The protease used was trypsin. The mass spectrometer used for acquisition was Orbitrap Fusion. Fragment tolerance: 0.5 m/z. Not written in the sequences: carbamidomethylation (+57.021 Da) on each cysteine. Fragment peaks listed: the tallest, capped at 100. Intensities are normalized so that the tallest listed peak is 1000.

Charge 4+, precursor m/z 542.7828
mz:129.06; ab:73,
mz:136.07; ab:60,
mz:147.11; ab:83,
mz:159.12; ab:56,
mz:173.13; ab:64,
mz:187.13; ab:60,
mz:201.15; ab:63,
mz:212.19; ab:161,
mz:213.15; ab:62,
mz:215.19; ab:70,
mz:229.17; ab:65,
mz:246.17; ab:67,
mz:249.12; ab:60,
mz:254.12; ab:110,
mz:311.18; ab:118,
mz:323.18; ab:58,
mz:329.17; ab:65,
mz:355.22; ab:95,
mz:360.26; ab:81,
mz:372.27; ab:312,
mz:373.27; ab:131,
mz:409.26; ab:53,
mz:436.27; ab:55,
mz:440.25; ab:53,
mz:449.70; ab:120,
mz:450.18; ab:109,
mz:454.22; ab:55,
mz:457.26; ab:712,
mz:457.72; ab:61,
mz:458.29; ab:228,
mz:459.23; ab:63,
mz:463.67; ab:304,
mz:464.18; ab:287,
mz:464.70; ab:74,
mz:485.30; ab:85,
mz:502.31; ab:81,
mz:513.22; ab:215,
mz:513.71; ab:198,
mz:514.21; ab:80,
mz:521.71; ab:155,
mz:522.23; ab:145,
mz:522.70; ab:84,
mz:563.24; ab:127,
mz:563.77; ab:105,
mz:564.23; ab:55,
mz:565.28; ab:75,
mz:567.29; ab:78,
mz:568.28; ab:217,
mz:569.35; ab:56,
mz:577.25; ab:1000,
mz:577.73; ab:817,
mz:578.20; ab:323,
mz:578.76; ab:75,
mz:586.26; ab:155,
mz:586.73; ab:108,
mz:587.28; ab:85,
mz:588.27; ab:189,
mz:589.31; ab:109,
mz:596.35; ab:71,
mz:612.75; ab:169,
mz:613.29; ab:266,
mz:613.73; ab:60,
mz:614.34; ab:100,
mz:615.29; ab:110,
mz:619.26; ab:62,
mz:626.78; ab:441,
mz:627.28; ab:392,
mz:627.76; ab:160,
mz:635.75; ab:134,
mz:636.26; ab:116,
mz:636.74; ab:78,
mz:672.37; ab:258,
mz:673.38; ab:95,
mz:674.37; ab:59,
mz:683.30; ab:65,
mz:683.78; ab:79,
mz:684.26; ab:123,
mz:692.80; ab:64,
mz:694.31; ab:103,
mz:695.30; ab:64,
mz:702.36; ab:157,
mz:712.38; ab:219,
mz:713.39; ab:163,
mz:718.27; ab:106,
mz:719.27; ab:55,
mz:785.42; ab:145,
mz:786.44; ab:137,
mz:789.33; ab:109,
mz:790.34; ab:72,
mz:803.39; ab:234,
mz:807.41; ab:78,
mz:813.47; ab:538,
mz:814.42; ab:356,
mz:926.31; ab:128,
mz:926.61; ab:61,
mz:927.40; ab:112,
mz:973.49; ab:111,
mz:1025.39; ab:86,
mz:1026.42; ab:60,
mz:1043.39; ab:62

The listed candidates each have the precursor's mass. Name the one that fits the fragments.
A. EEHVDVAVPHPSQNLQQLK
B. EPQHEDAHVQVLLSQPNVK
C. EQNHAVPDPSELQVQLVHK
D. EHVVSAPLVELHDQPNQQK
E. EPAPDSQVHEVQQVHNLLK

B, which is EPQHEDAHVQVLLSQPNVK.

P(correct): 99%
Fragment matches:
y1-H2O: 129.06
y1: 147.11
y2: 246.17
b5++: 311.18
b3: 355.22
y3: 360.26
y4-NH3: 440.25
y4: 457.26
b9++: 522.23
y10++: 563.24
y5-H2O: 567.29
y5-NH3: 568.28
y5-NH3 13C: 569.35
b10-H2O++: 577.25
b10++: 586.26
y11++: 613.29
b11-H2O++: 626.78
b11++: 635.75
y6: 672.37
y6 13C: 673.38
b6-H2O: 718.27
y7: 785.42
b7-H2O: 789.33
b7: 807.41
b8-H2O: 926.31
b9: 1043.39